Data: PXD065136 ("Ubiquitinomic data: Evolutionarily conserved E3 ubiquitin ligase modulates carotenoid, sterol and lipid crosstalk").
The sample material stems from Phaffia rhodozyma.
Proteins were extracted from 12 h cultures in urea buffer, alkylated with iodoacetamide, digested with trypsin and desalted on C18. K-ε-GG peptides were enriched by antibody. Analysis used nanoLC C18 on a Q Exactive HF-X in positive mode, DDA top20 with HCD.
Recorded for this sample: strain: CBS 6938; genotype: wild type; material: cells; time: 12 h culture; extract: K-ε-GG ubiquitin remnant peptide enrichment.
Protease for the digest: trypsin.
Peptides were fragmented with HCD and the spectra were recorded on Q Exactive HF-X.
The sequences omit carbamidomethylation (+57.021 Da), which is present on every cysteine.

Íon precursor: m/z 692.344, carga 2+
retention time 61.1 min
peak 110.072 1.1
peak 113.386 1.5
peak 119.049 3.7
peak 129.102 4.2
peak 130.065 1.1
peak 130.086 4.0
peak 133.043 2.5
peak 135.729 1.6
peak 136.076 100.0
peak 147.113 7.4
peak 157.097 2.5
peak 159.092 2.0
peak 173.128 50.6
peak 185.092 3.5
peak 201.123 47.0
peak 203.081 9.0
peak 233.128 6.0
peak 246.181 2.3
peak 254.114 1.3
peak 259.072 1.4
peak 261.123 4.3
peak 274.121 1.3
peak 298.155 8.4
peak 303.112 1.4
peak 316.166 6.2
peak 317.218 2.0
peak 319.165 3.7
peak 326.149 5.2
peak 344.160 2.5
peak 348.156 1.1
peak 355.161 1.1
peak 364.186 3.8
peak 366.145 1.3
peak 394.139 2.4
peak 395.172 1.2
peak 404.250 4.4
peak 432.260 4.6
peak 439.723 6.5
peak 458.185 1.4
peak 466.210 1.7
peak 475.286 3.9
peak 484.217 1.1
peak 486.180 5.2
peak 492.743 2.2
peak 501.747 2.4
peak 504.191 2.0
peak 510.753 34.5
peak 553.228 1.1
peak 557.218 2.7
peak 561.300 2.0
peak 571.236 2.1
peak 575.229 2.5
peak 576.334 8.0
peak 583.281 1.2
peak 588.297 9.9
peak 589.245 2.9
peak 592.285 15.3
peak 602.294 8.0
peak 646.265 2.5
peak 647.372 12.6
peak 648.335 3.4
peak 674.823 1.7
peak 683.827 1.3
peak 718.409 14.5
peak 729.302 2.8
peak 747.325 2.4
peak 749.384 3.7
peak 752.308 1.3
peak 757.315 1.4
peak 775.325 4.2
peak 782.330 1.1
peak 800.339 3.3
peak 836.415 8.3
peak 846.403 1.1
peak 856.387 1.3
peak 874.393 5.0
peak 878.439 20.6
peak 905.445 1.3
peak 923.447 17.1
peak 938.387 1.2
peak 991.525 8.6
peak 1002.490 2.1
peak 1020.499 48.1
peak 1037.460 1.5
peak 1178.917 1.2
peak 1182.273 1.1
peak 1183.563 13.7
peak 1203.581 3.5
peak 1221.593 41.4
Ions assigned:
y1 147.113
y2 246.181
y3 432.260
y4 561.300
y5 648.335
y6 749.384
y7 836.415
y8 923.447
y9 1020.499
y9++ 510.753
y10 1183.563
y10++ 592.285
b2 201.123
b3 364.186
y1-H2O 129.102
y1-NH3 130.086
y8-H2O 905.445
y9-H2O 1002.490
y9-H2O++ 501.747
y10-H2O++ 583.281
a2 173.128
precursor-NH3++ 683.827
internal PS-CO 157.097
internal PS 185.092
internal YP-CO 233.128
internal YP 261.123
internal YPS 348.156
internal PSSTSE 589.245
imm(Y) 136.076
imm(W) 159.092
Top candidate: TVYPSSTSEWVK
Match confidence: secure, 99%
Modifications: none
Share of listed intensity explained: 61%
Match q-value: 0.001
Organism: Phaffia rhodozyma
Precursor neutral mass: 1382.673 Da
Residues whose order the peaks leave open: T1-V2